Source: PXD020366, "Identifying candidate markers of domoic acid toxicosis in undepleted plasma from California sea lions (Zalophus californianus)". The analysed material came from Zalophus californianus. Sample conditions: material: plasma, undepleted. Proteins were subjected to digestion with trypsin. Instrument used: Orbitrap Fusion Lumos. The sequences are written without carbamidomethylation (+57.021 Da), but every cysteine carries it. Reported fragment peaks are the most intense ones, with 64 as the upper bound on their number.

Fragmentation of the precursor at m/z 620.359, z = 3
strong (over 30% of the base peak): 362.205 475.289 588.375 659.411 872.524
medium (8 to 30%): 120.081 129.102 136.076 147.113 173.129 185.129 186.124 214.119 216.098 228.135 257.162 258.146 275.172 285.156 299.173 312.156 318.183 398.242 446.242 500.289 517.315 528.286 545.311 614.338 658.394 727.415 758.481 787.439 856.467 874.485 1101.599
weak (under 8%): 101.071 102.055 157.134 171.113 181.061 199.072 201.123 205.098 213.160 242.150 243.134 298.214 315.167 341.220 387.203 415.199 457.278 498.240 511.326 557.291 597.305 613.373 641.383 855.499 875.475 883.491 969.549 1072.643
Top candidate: FGLQVLESINVAILSQK - firm, 99%
Bond coverage: 14 of 16
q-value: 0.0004
Residues whose order the peaks leave open: F1-G2, S8-I9
Fragment annotation:
- 101.071: Q immonium
- 102.055: E immonium
- 120.081: F immonium
- 129.102: y1-H2O
- 147.113: y1
- 157.134: int. AI-CO
- 171.113: int. GL
- 173.129: int. SI-CO
- 185.129: int. AI
- 186.124: int. NV-CO
- 201.123: int. SI
- 205.098: b2
- 213.160: int. VL
- 214.119: int. NV
- 216.098: int. SQ
- 228.135: int. QV
- 242.150: int. LQ
- 243.134: int. LE
- 257.162: y2-H2O
- 258.146: y2-NH3
- 275.172: y2
- 285.156: int. NVA
- 298.214: int. AIL
- 299.173: int. GLQ
- 315.167: int. SIN
- 318.183: b3
- 341.220: int. LQV
- 362.205: y3
- 398.242: int. GLQV
- 446.242: b4
- 457.278: y4-H2O
- 475.289: y4
- 517.315: a5
- 528.286: b5-NH3
- 545.311: b5
- 588.375: y5
- 658.394: b6
- 659.411: y6
- 758.481: y7
- 787.439: b7
- 855.499: y8-NH3
- 856.467: b8-H2O
- 872.524: y8
- 969.549: b9-H2O
- 1072.643: y10
- 1101.599: b10